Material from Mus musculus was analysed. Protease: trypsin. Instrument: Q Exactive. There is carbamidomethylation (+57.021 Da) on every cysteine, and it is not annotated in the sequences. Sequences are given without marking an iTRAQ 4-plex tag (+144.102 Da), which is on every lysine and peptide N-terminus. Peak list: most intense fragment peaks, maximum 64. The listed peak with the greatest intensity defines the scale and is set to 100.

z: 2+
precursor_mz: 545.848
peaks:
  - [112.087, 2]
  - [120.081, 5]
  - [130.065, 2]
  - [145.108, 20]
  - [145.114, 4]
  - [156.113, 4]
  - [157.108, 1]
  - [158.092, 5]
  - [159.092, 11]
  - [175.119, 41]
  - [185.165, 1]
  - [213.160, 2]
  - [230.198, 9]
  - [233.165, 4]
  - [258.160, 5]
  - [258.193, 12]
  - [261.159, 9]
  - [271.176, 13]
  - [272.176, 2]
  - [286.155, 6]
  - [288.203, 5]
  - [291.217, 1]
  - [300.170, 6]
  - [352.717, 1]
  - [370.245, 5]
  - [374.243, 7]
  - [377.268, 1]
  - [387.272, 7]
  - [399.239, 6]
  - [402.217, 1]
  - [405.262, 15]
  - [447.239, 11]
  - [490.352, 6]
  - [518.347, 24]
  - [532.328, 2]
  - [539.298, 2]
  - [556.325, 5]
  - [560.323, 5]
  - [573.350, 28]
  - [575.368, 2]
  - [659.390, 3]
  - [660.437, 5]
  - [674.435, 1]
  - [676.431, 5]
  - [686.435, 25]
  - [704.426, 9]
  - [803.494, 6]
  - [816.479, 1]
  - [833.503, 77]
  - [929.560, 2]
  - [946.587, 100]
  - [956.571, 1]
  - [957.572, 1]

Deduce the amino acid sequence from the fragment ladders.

A precursor at m/z 545.848 with charge 2+ means a neutral mass of 1089.681 Da.

The y-ion series, read from the C-terminus, with a start of 19.018 (water plus a proton):
y1 175.119: +156.101 = R
y2 288.203: +113.084 = L/I
y3 387.272: +99.069 = V
y4 573.350: +186.078 = W
y5 686.435: +113.085 = L/I
y6 833.503: +147.068 = F
Spacing between the final y ion and MH+: 257.19 = L/I with the terminal +144.10

Here is the b series, read from the N-terminus and starting from a proton (1.007):
b1 258.193: +257.186 = L/I with the terminal +144.10
b2 405.262: +147.069 = F
b3 518.347: +113.085 = L/I
b4 704.426: +186.079 = W
b5 803.494: +99.068 = V
Between the last b ion and the whole peptide (MH+ - H2O): 269.18 = possibly L/I + R (order not shown)

Record: peptide LFIWVLR, matched; mass 1089.682 Da, calculated. Caveat: nothing in these steps tells L from I.

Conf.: 99%
Fragment matches: 175.119 [y1]; 288.203 [y2]; 387.272 [y3]; 573.350 [y4]; 686.435 [y5]; 833.503 [y6]; 258.193 [b1]; 405.262 [b2]; 518.347 [b3]; 704.426 [b4]; 803.494 [b5]; 157.108 [y1-H2O]; 158.092 [y1-NH3]; 271.176 [y2-NH3]; 370.245 [y3-NH3]; 556.325 [y4-NH3]; 816.479 [y6-NH3]; 230.198 [a1]; 377.268 [a2]; 490.352 [a3]; 676.431 [a4]; 185.165 [int(VL-CO)]; 213.160 [int(VL)]; 233.165 [int(FI-CO)]; 258.160 [int(WV-CO)]; 261.159 [int(FI)]; 272.176 [int(IW-CO)]; 286.155 [int(WV)]; 300.170 [int(IW)]; 399.239 [int(IWV)]; 447.239 [int(FIW)]; 112.087 [imm. R-NH3]; 120.081 [imm. F]; 159.092 [imm. W]; 145.108 [intact tag]